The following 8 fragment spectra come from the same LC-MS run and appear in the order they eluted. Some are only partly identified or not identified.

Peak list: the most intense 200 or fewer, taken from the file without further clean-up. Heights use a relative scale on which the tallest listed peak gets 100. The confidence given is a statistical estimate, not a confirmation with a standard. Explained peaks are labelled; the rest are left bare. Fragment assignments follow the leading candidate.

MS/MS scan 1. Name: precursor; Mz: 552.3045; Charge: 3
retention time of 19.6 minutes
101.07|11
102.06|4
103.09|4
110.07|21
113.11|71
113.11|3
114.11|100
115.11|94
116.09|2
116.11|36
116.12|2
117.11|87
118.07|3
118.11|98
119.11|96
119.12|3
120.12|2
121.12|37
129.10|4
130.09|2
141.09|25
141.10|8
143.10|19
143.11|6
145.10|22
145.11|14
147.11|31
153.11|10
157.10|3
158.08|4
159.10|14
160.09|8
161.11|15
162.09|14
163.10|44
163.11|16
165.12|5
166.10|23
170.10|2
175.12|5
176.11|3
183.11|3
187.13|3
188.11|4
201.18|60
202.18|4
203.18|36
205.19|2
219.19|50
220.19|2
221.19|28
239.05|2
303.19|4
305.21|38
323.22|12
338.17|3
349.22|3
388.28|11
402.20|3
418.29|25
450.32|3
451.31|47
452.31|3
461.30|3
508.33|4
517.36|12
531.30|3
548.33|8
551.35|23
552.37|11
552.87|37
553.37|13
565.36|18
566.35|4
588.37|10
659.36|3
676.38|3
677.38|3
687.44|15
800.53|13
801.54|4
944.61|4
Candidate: unidentified
Measured neutral mass: 1653.892 Da

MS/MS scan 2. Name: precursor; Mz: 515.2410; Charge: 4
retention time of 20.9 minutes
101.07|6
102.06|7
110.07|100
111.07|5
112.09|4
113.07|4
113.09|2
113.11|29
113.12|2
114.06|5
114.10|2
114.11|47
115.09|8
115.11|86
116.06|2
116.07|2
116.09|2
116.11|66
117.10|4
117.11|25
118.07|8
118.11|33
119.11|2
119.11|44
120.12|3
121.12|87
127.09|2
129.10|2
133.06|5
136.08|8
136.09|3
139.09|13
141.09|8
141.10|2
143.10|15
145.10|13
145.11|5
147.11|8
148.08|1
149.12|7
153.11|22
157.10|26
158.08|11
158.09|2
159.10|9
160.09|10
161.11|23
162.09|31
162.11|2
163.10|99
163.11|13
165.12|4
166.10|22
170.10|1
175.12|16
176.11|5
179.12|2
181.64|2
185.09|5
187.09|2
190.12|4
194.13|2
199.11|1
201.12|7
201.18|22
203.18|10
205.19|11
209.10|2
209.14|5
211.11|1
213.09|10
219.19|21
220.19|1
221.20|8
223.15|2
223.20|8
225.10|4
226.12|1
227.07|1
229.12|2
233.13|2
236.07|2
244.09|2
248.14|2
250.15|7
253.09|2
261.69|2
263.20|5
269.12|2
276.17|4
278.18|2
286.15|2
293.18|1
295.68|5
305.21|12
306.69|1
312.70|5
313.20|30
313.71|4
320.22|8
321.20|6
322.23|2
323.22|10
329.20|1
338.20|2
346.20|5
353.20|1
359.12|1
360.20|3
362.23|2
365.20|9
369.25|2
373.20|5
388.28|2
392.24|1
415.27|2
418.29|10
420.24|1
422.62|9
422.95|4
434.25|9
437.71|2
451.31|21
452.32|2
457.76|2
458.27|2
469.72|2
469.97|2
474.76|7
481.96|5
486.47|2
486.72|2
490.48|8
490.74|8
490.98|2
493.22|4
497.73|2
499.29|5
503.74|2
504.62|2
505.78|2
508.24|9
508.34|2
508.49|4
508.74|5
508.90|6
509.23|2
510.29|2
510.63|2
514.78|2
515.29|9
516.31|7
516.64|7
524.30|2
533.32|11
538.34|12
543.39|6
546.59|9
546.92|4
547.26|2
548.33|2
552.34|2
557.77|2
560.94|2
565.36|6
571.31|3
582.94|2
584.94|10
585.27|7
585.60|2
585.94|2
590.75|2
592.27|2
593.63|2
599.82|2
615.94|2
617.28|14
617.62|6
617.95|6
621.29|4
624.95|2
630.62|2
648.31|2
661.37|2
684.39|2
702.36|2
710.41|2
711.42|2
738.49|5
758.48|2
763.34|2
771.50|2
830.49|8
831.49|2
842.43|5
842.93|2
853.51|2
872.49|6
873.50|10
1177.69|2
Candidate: none found
Measured neutral mass: 2056.935 Da

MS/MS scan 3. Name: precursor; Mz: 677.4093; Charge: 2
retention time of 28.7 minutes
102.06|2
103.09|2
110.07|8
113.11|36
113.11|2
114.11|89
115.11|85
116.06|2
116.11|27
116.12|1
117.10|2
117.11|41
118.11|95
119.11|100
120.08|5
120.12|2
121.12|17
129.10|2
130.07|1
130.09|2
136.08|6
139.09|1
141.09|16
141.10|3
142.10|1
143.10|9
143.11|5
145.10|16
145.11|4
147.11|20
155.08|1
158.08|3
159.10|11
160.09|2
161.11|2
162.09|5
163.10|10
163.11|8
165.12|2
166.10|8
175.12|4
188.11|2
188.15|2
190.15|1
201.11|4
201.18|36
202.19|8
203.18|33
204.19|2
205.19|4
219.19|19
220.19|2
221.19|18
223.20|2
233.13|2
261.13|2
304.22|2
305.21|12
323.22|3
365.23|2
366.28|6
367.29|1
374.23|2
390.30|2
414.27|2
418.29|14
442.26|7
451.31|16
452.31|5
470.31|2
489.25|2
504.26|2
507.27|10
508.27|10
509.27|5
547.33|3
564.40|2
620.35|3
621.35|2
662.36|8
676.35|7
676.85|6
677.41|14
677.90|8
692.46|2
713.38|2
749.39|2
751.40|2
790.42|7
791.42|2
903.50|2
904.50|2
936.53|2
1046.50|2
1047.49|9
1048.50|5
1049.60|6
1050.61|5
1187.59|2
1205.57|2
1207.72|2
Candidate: no confident match
Measured neutral mass: 1352.804 Da

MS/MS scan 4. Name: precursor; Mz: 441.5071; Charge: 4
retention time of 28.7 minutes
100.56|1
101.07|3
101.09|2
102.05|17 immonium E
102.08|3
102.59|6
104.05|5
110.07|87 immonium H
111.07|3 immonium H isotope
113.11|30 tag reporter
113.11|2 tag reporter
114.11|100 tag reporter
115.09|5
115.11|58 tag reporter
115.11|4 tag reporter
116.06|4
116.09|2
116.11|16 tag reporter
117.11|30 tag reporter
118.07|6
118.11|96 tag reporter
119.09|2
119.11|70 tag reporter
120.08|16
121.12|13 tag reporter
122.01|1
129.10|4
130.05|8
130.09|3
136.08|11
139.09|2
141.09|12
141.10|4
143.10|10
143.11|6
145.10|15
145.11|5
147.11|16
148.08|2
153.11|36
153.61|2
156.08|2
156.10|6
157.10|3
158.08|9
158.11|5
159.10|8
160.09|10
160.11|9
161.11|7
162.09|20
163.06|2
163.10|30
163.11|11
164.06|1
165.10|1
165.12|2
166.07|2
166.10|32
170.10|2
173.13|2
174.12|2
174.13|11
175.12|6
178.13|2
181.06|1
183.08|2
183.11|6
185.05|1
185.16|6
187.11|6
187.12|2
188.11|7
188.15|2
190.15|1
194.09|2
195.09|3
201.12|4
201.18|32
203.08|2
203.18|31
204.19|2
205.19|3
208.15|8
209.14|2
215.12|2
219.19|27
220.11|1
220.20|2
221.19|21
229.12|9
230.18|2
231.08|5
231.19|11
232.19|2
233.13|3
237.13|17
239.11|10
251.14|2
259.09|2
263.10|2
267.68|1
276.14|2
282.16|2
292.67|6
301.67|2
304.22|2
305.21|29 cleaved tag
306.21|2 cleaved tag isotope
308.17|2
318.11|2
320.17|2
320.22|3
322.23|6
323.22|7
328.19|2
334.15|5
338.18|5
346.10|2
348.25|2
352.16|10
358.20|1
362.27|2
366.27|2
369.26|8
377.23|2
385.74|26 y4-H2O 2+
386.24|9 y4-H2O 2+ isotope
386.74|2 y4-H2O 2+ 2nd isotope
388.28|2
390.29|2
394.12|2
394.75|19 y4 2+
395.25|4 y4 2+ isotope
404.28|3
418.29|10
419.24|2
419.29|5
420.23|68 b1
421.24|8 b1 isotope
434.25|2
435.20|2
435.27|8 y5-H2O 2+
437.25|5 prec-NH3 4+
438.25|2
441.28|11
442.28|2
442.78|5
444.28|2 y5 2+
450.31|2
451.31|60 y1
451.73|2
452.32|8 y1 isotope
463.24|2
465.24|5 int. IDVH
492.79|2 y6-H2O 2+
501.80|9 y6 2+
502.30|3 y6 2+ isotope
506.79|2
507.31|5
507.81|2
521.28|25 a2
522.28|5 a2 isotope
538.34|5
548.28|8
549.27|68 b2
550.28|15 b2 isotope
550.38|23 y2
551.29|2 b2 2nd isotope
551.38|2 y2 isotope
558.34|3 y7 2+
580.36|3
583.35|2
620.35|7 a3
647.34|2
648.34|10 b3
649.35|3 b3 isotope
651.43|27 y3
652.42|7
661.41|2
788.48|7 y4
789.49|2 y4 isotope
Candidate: (+304.21)-DEVIDVHTVK(+304.21) (99%)
Theoretical neutral mass: 1762.0086 Da
Backbone bonds with an ion: 9 of 9
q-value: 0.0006
Measured neutral mass: 1761.999 Da

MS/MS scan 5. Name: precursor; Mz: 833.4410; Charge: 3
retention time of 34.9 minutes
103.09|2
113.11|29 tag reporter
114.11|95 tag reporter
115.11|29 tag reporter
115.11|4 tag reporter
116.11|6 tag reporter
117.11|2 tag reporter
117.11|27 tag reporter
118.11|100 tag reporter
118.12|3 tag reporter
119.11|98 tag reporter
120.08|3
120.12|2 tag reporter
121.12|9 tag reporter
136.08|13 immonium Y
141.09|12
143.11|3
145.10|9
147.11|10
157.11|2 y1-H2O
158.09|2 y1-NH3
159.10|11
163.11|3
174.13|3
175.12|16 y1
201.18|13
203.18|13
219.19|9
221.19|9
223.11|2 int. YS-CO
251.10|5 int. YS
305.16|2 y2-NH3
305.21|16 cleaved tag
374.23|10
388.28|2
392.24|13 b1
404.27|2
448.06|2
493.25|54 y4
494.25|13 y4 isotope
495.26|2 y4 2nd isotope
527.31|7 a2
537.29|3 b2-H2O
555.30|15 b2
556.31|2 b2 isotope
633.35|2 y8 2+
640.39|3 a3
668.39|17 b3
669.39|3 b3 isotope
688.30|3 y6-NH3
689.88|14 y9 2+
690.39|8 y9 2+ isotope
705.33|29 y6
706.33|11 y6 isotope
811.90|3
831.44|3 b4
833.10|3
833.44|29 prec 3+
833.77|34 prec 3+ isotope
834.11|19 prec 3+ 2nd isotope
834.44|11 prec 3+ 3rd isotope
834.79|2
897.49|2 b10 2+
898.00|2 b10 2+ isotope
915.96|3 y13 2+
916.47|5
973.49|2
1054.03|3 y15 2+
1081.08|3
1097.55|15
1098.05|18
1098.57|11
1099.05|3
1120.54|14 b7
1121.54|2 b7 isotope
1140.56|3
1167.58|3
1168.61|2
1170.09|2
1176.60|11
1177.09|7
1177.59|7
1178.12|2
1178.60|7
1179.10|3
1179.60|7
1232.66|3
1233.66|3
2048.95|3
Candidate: (+304.21)-SYIYSSDLQK(+304.21)PDGNFR (99%)
Theoretical neutral mass: 2497.3063 Da
Backbone bonds with an ion: 9 of 15
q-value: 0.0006
Measured neutral mass: 2497.301 Da

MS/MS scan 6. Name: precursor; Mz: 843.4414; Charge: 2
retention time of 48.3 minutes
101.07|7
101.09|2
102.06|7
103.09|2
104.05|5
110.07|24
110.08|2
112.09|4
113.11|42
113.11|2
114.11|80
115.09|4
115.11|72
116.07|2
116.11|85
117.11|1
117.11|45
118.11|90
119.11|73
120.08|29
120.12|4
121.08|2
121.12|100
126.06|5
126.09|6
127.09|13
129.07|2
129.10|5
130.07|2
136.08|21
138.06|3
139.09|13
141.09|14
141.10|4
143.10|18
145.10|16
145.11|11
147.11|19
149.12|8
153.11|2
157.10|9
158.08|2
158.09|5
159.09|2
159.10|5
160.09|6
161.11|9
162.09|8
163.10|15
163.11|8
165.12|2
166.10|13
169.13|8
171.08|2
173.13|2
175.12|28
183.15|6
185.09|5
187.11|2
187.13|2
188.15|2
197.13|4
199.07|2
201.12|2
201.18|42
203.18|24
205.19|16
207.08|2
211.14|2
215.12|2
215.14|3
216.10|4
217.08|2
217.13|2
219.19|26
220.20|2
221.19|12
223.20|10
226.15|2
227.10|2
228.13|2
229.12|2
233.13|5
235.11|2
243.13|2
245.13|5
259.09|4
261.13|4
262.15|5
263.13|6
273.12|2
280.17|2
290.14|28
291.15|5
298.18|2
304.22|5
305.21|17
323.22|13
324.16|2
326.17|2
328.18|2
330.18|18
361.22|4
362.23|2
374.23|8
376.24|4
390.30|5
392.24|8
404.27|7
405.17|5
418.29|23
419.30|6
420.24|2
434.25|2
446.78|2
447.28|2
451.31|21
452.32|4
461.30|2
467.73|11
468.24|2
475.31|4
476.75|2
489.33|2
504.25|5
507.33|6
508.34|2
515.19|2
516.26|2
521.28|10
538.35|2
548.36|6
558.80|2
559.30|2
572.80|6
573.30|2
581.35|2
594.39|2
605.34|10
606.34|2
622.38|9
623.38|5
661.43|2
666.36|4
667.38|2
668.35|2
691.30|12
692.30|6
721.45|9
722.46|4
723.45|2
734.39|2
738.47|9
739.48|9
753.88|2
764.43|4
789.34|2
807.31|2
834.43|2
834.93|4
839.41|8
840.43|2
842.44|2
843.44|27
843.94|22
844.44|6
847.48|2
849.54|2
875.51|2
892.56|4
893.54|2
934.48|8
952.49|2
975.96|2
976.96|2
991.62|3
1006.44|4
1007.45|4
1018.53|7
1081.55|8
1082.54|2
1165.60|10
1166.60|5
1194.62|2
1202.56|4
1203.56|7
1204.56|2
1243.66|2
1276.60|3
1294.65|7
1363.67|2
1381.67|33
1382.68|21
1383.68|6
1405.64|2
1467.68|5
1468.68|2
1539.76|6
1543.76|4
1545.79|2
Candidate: unassigned
Measured neutral mass: 1684.868 Da

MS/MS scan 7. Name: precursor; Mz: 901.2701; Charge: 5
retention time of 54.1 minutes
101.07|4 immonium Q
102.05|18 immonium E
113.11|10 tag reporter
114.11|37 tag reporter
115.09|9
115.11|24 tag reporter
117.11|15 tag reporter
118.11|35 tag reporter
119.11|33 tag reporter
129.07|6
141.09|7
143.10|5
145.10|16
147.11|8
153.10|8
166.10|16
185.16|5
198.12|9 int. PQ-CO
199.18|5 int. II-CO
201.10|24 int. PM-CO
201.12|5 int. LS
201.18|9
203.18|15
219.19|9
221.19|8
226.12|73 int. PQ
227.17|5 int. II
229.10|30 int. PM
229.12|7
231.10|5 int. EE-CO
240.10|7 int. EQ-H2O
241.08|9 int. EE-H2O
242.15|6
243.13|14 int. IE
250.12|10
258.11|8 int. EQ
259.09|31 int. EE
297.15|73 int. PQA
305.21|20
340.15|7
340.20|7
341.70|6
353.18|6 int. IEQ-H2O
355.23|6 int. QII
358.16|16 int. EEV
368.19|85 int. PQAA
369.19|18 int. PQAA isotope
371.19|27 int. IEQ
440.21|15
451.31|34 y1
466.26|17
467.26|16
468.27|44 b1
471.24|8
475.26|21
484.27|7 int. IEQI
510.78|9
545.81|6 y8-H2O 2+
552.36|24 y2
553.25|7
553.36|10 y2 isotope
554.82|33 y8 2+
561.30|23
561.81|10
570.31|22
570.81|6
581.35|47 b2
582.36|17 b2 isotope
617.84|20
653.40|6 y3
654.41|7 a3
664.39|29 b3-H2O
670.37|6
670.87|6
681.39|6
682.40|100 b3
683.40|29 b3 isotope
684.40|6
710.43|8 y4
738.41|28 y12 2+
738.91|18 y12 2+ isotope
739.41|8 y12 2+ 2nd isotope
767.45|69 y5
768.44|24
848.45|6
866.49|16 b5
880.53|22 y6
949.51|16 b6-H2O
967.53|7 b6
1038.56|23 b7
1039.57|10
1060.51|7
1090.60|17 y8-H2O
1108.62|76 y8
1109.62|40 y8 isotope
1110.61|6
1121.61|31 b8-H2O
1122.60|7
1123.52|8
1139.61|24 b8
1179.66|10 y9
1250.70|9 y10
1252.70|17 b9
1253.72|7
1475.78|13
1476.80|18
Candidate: (+304.21)-YLTPSTATLSC(+45.99)EEEVEEVIEQIIVPQAAPMLGGTTK(+304.21) (99%)
Theoretical neutral mass: 4501.3143 Da
Backbone bonds with an ion: 18 of 35
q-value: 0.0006
Measured neutral mass: 4501.314 Da

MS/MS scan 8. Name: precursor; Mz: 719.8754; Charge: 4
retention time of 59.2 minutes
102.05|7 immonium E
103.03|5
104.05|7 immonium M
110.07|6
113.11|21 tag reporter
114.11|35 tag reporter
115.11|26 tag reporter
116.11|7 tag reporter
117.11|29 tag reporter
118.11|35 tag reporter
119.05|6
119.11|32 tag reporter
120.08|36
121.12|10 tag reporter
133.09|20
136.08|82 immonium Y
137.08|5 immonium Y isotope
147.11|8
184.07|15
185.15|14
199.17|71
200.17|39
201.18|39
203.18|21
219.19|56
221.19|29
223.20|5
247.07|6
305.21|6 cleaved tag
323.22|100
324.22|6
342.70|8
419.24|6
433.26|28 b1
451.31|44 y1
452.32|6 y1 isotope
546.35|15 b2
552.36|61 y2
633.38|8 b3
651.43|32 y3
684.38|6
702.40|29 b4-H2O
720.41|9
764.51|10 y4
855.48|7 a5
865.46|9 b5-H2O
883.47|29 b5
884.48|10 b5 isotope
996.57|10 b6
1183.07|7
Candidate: (+304.21)-QLSSYISESAEGDMFYLVTK(+304.21) (90%)
Theoretical neutral mass: 2875.4775 Da
Backbone bonds with an ion: 9 of 19
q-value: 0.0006
Measured neutral mass: 2875.472 Da

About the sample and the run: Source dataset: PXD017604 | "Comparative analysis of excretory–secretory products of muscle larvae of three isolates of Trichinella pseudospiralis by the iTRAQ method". The sample was sourced from Trichinella pseudospiralis. ES proteins digested enzymatically, labelled with iTRAQ (113/117 USA, 114/118 AUS, 115/119 RUS), pooled and fractionated; LC-MS/MS on Q Exactive. Experimental condition: material: excretory-secretory products of muscle larvae; time: muscle larva stage; isolates mixed: USA, Australia, Russia (2 channels each). Protease for the digest: trypsin. Mass spectrometer used: Q Exactive.